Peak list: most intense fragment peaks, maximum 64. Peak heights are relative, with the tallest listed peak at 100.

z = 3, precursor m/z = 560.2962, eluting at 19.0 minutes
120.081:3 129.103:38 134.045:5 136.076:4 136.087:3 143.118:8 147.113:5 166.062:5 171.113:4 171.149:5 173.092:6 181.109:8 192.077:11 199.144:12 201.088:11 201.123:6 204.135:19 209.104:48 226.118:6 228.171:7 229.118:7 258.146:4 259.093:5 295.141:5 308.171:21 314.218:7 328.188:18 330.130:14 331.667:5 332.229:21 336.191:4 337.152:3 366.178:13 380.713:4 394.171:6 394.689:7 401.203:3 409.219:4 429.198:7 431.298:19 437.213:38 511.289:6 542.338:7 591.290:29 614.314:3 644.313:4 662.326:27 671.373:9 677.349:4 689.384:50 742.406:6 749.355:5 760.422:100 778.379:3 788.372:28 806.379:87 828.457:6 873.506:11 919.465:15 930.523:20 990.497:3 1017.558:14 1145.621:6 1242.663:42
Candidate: AHVEPGASGLAEEVKGK
Chance of being right: 99%
Molecular formula: C72H119N21O25
Precursor error: -1.1 ppm
Intensity explained: 88%
Backbone bonds with an ion: 14 of 16
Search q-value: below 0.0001
Protein match: Uncharacterized protein (SMACR_06292, A0A8S8ZWH9)
Organism: Sordaria macrospora
Precursor neutral mass: 1677.867 Da
Matched peaks:
ion	m/z
y1-H2O	129.103
int GL-CO	143.118
y1	147.113
int GL	171.113
int AE-CO	173.092
a2	181.109
int AE	201.088
int VE-CO	201.123
y2	204.135
b2	209.104
int PGA	226.118
int VK	228.171
int VE	229.118
int SGL	258.146
int EE	259.093
b3	308.171
y3-H2O	314.218
int AEE	330.130
b7^2	331.667
y3	332.229
y6-H2O^2	336.191
b8-H2O^2	366.178
y7^2	380.713
b9-H2O^2	394.689
a4	409.219
int AEEV	429.198
y4	431.298
b4	437.213
b6	591.290
b7-H2O	644.313
b7	662.326
y6-H2O	671.373
y14-H2O^2	677.349
y6	689.384
y7-H2O	742.406
b8	749.355
y7	760.422
a9	778.379
b9-H2O	788.372
b9	806.379
y8	873.506
b10	919.465
y9	930.523
b11	990.497
y10	1017.558
y12	1145.621
y13	1242.663

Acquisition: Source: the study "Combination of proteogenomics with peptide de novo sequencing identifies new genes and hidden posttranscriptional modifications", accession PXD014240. The sample was taken from Sordaria macrospora. The sample was digested using trypsin.